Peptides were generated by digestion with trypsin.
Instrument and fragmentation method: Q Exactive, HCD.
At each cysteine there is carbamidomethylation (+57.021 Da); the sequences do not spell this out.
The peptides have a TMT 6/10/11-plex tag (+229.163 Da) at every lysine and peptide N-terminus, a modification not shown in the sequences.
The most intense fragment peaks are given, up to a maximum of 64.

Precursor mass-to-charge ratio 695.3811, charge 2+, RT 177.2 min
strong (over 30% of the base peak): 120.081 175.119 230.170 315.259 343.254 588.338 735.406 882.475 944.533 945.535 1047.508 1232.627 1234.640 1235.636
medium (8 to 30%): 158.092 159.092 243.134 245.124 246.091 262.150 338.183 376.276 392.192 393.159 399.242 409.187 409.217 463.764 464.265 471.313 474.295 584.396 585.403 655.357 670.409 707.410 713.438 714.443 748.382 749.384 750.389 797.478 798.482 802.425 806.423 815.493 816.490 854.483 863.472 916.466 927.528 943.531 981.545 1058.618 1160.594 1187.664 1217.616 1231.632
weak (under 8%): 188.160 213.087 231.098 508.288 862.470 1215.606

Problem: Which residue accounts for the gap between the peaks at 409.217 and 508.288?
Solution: gap=99.071; residue=valine (V); residue mass=99.068

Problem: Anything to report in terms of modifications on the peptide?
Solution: Nope.

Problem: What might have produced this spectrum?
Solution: LMNFFVFSR (0.99)

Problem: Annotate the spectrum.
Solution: 230.170 = tag ion, 120.081 = immonium F, 735.406 = b4, 882.475 = b5, 588.338 = b3, 175.119 = y1, 343.254 = b1, 1047.508 = y8, 315.259 = a1, 707.410 = a4, 981.545 = b6, 245.124 = y2-NH3, 474.295 = b2, 392.192 = y3-NH3, 854.483 = a5, 158.092 = y1-NH3, 409.217 = y3, 393.159 = int MNF, 409.187 = int NFF, 916.466 = y7, 246.091 = int MN, 262.150 = y2, 802.425 = y6, 655.357 = y5, 508.288 = y4

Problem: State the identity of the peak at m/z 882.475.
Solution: m/z: 882.475 | Ion: b5 | Description: the first 5 residues (LMNFF), charge 1+

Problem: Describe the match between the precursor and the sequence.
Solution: m/z calculated: 695.3812. Resulting error: -0.1 ppm.

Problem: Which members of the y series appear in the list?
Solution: y1, y2, y3, y4, y5, y6, y7 and y8.